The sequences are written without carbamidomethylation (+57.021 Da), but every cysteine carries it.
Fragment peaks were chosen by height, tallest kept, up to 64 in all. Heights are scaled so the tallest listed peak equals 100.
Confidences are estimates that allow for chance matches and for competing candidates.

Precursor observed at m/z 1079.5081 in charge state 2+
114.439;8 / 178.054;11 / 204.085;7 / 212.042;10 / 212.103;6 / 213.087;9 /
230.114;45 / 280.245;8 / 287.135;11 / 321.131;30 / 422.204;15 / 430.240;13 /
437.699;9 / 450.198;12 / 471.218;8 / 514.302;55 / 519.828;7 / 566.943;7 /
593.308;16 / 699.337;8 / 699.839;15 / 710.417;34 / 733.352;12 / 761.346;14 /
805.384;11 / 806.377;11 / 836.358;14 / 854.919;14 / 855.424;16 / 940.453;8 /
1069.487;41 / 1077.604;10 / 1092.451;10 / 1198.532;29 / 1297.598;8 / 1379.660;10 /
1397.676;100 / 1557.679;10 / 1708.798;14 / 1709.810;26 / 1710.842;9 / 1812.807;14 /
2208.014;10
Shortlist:
#1 TQGYPDVPGPLNNPDYPGTR [0.90]
Precursor mass error: -5.1 ppm; Backbone bonds with an ion: 7 of 19; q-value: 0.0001; Protein match: Transmembrane channel-like protein 5 (TMC5, Q6UXY8); Taxon: Homo sapiens; Measured neutral mass: 2157.002 Da; Order taken from the database: T1-Q2, P5-V7, P8-N13, P14-D15, P17-R20
Identified fragments:
114.439;8 ? / 178.054;11 ? / 204.085;7 ? / 212.042;10 ? / 212.103;6 b2-H2O / 213.087;9 b2-NH3 /
230.114;45 b2 / 280.245;8 ? / 287.135;11 b3 / 321.131;30 ? / 422.204;15 a4 / 430.240;13 y4 /
437.699;9 ? / 450.198;12 b4 / 471.218;8 ? / 514.302;55 ? / 519.828;7 ? / 566.943;7 ? /
593.308;16 y5 / 699.337;8 y13²⁺ / 699.839;15 ? / 710.417;34 ? / 733.352;12 a7 / 761.346;14 b7 /
805.384;11 y7 / 806.377;11 ? / 836.358;14 ? / 854.919;14 y16²⁺ / 855.424;16 y16²⁺ iso1 / 940.453;8 ? /
1069.487;41 ? / 1077.604;10 ? / 1092.451;10 ? / 1198.532;29 ? / 1297.598;8 ? / 1379.660;10 y13-H2O /
1397.676;100 y13 / 1557.679;10 ? / 1708.798;14 ? / 1709.810;26 ? / 1710.842;9 ? / 1812.807;14 ? /
2208.014;10 ?

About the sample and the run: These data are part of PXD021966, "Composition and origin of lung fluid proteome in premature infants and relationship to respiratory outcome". Origin (species): Homo sapiens. Experimental condition: material: tracheal aspirate; clinical group: intubated premature infant with lung injury. The peptides result from digestion with trypsin. Mass spectrometer Q Exactive, fragmentation HCD.